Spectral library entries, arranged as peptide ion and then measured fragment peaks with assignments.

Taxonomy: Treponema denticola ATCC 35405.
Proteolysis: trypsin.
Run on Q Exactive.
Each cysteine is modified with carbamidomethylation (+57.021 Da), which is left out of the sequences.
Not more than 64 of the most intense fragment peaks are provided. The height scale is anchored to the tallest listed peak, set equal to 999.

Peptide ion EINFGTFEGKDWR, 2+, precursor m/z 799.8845
(120.081, 271) [F immonium]
(129.066, 63)
(129.102, 199)
(130.086, 49)
(136.076, 94)
(147.113, 72)
(158.092, 34) [y1-NH3]
(159.092, 42) [W immonium]
(169.134, 49)
(175.119, 198) [y1]
(185.092, 34)
(186.123, 30) [int. GK]
(187.108, 33)
(197.129, 255)
(201.123, 30)
(215.139, 423) [a2]
(217.099, 38)
(221.128, 28) [int. TF-CO]
(225.123, 128) [b2-H2O]
(228.134, 43) [int. IN]
(234.124, 158) [int. NF-CO]
(237.135, 71)
(243.134, 108) [b2]
(244.092, 35)
(245.072, 30)
(245.099, 38)
(249.123, 28) [int. TF]
(262.118, 96) [int. NF]
(277.118, 35) [int. FE]
(285.136, 27)
(288.135, 44)
(288.203, 79)
(294.181, 41)
(302.115, 31) [int. DW]
(339.166, 215) [b3-H2O]
(344.171, 42) [y2-NH3]
(357.178, 94) [b3]
(359.121, 49)
(361.198, 999) [y2]
(384.200, 42)
(472.289, 53)
(476.224, 54) [y3]
(548.267, 29) [y9^2+]
(661.343, 190) [y5]
(672.411, 28)
(718.397, 30)
(719.395, 218)
(735.332, 38)
(743.443, 84)
(772.374, 40) [y6-H2O]
(790.384, 99) [y6]
(858.469, 83)
(937.452, 142) [y7]
(971.554, 61)
(1038.499, 85) [y8]
(1077.513, 36) [y9-H2O]
(1078.502, 32) [y9-NH3]
(1095.522, 288) [y9]
(1100.596, 43)
(1201.639, 31)
(1242.591, 98) [y10]
(1339.609, 30) [y11-NH3]
(1356.634, 84) [y11]
(1402.713, 53)
Conf.: 0.99

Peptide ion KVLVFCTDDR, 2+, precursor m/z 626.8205
(120.081, 177) [F immonium]
(129.102, 999)
(130.086, 143)
(133.043, 27) [C(cam) immonium]
(136.076, 202)
(147.113, 151)
(155.118, 24)
(157.098, 25)
(157.133, 114)
(158.092, 53) [y1-NH3]
(165.102, 34)
(171.076, 31)
(173.128, 36)
(175.119, 381) [y1]
(183.149, 152)
(185.128, 29)
(185.165, 66) [int. VL-CO]
(197.165, 69)
(200.139, 37)
(200.175, 36) [a2]
(201.123, 80)
(210.160, 49) [b2-H2O]
(211.144, 35) [b2-NH3]
(213.086, 34)
(213.159, 63) [int. VL]
(215.139, 33)
(216.098, 25)
(218.150, 35)
(226.119, 27)
(227.115, 80)
(228.171, 30) [b2]
(229.118, 54)
(235.108, 25)
(240.134, 25)
(243.134, 30)
(253.093, 27)
(254.150, 24)
(258.144, 41)
(273.121, 26) [y2-NH3]
(290.146, 305) [y2]
(308.107, 44) [int. FC]
(315.203, 39)
(323.244, 45) [b3-H2O]
(341.255, 30) [b3]
(376.158, 34)
(378.141, 27)
(412.326, 27)
(487.271, 29)
(617.332, 28)
(617.824, 39)
(649.224, 25) [y5-NH3]
(652.324, 38)
(666.250, 65) [y5]
(765.409, 28)
(766.408, 31)
(796.293, 26) [y6-NH3]
(813.319, 241) [y6]
(833.424, 26)
(895.452, 29)
(912.387, 183) [y7]
(913.409, 34)
(1008.546, 54)
(1025.472, 321) [y8]
(1124.538, 89) [y9]
Conf.: 0.99

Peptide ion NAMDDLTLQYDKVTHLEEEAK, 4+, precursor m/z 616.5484
(120.081, 324)
(127.087, 223)
(129.102, 916) [y1-H2O]
(130.086, 289) [y1-NH3]
(131.118, 82)
(136.076, 473) [Y immonium]
(141.066, 412)
(147.113, 380) [y1]
(157.134, 183)
(158.092, 999) [a2]
(169.133, 108)
(175.090, 120)
(175.119, 128)
(185.056, 82)
(185.128, 98)
(186.087, 403) [b2]
(187.144, 399) [int. LT-CO]
(197.128, 151) [int. LT-H2O]
(199.181, 86)
(200.139, 88) [y2-H2O]
(201.069, 80)
(201.123, 283) [y2-NH3]
(215.139, 330) [int. LT]
(218.150, 459) [y2]
(219.080, 75) [int. MD-CO]
(224.103, 80)
(226.118, 123)
(229.117, 137) [int. DL]
(231.061, 143) [int. DD]
(239.114, 83) [int. TH]
(242.150, 177) [int. LQ]
(243.134, 104) [int. LE]
(244.129, 89) [int. DK]
(247.075, 136) [int. MD]
(251.150, 97) [int. HL]
(264.134, 75)
(283.074, 84)
(312.154, 112)
(317.126, 86) [b3]
(329.182, 138) [y3-H2O]
(343.198, 85) [int. TLQ]
(344.146, 111) [int. DDL]
(347.193, 100) [y3]
(362.101, 343) [int. MDD]
(427.182, 175)
(445.192, 106) [int. DDLT]
(458.224, 68) [y4-H2O]
(476.235, 136) [y4]
(605.278, 205) [y5]
(718.361, 235) [y6]
(731.364, 130) [y12^2+]
(739.323, 67)
(786.391, 92) [y13-H2O^2+]
(786.884, 169) [y13-NH3^2+]
(795.394, 74) [y13^2+]
(810.356, 66)
(852.446, 65)
(855.417, 217) [y7]
(902.459, 79) [y15^2+]
(956.467, 273) [y8]
(1055.538, 145) [y9]
(1183.629, 73) [y10]
(1298.656, 81) [y11]
(1461.718, 96) [y12]
Conf.: 0.99

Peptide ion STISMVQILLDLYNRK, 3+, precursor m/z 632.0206
(120.081, 186)
(128.107, 93)
(129.102, 221) [y1-H2O]
(136.076, 126) [Y immonium]
(143.081, 842)
(147.112, 102) [y1]
(161.092, 685) [a2]
(171.076, 283) [b2-H2O]
(173.128, 96) [int. IS-CO]
(175.119, 83)
(187.144, 286) [int. TI-CO]
(189.087, 614) [b2]
(191.085, 383) [int. SM-CO]
(197.128, 139) [int. TI-H2O]
(199.180, 123) [int. IL-CO]
(201.123, 230) [int. IS]
(203.121, 194) [int. MV-CO]
(214.155, 204) [int. QI-CO]
(215.138, 79) [int. TI]
(219.080, 867) [int. SM]
(225.196, 93)
(227.175, 151) [int. IL]
(228.134, 662) [int. VQ]
(231.116, 90) [int. MV]
(242.149, 190) [int. QI]
(284.160, 289) [b3-H2O]
(303.214, 72) [y2]
(314.152, 265) [int. ISM-H2O]
(318.148, 360) [int. SMV]
(332.163, 136) [int. ISM]
(335.175, 78)
(341.218, 145) [int. VQI]
(342.203, 115) [int. LLD]
(355.233, 73) [int. QIL]
(359.173, 238) [int. MVQ]
(371.193, 75) [b4-H2O]
(400.230, 114) [y3-NH3]
(417.255, 140) [y3]
(446.206, 251) [int. SMVQ]
(452.224, 82)
(472.260, 82) [int. MVQI]
(484.222, 78)
(508.276, 78)
(559.294, 142)
(565.310, 269)
(580.320, 285) [y4]
(629.369, 76) [y10-H2O^2+]
(629.862, 145) [y10-NH3^2+]
(676.380, 96) [y5-NH3]
(680.332, 219)
(693.404, 905) [y5]
(791.406, 73) [y6-NH3]
(793.422, 176)
(808.431, 718) [y6]
(904.482, 92) [y7-NH3]
(906.503, 197)
(921.515, 799) [y7]
(1017.576, 108) [y8-NH3]
(1019.585, 143)
(1034.596, 999) [y8]
(1147.679, 601) [y9]
(1258.715, 161) [y10-NH3]
(1275.740, 358) [y10]
(1374.820, 81) [y11]
Conf.: 0.99

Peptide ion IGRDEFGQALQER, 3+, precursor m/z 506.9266
(120.081, 787) [F immonium]
(129.066, 111)
(129.102, 999)
(130.086, 293)
(136.076, 848)
(147.044, 82)
(147.113, 292)
(155.081, 77)
(157.134, 116) [int. AL-CO]
(158.093, 171) [y1-NH3]
(169.060, 100)
(173.129, 176)
(175.119, 525) [y1]
(183.149, 141)
(185.128, 70) [int. AL]
(186.087, 191) [int. GQ]
(187.144, 75)
(201.123, 137)
(211.144, 87)
(219.112, 219)
(225.099, 65)
(226.119, 98)
(242.150, 74) [int. LQ]
(258.144, 127)
(267.114, 78)
(287.136, 71) [y2-NH3]
(294.181, 156)
(304.162, 136) [y2]
(312.131, 68)
(345.682, 302)
(363.698, 65) [y6-H2O^2+]
(396.704, 97)
(414.210, 93) [y3-H2O]
(415.193, 153) [y3-NH3]
(432.220, 406) [y3]
(442.242, 158) [b4]
(458.202, 65) [int. GRDE]
(475.228, 70)
(543.288, 148) [a5]
(545.304, 484) [y4]
(571.285, 308) [b5]
(577.273, 67)
(600.383, 77)
(605.269, 72)
(616.341, 622) [y5]
(627.325, 98)
(662.287, 117)
(690.360, 120) [a6]
(694.833, 105) [y12-NH3^2+]
(699.451, 68)
(718.353, 118) [b6]
(727.370, 175) [y6-NH3]
(744.395, 91) [y6]
(747.373, 110) [a7]
(756.365, 81)
(775.371, 223) [b7]
(784.394, 89) [y7-NH3]
(790.351, 67)
(792.396, 113)
(801.415, 114) [y7]
(828.498, 115)
(875.433, 73) [a8]
(903.430, 104) [b8]
(946.476, 101)
Conf.: 0.99

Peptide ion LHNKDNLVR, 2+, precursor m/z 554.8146
(120.081, 44)
(129.102, 529)
(130.086, 154)
(136.076, 62)
(147.113, 147)
(157.061, 40)
(158.092, 67) [y1-NH3]
(166.061, 436)
(169.097, 31)
(171.077, 30)
(173.128, 30)
(175.071, 33)
(175.119, 396) [y1]
(178.134, 175)
(197.092, 36)
(203.066, 68)
(207.088, 44)
(209.092, 28)
(223.155, 250) [a2]
(226.119, 50)
(234.124, 327)
(235.084, 50)
(237.136, 63)
(240.134, 32)
(243.145, 33) [int. NK]
(244.166, 29)
(250.165, 38)
(251.150, 717) [b2]
(252.110, 142) [int. HN]
(254.150, 40)
(257.160, 45) [y2-NH3]
(262.151, 215)
(272.136, 34)
(274.187, 35) [y2]
(289.162, 55)
(306.884, 34)
(343.163, 28) [int. DNL]
(347.183, 35) [b3-H2O]
(352.163, 44)
(365.194, 57) [b3]
(373.132, 37)
(382.859, 72)
(387.272, 30) [y3]
(429.744, 57) [y7^2+]
(480.755, 32)
(484.290, 36) [y4-NH3]
(489.761, 121) [y8-NH3^2+]
(498.273, 381) [y8^2+]
(501.314, 408) [y4]
(503.757, 27)
(505.272, 42)
(537.300, 61)
(599.314, 27) [y5-NH3]
(616.342, 201) [y5]
(618.356, 85)
(717.425, 37)
(727.408, 28) [y6-NH3]
(744.437, 338) [y6]
(824.424, 42)
(841.452, 210) [y7-NH3]
(858.479, 999) [y7]
(869.447, 39)
(980.461, 29)
(995.536, 28) [y8]
Conf.: 0.99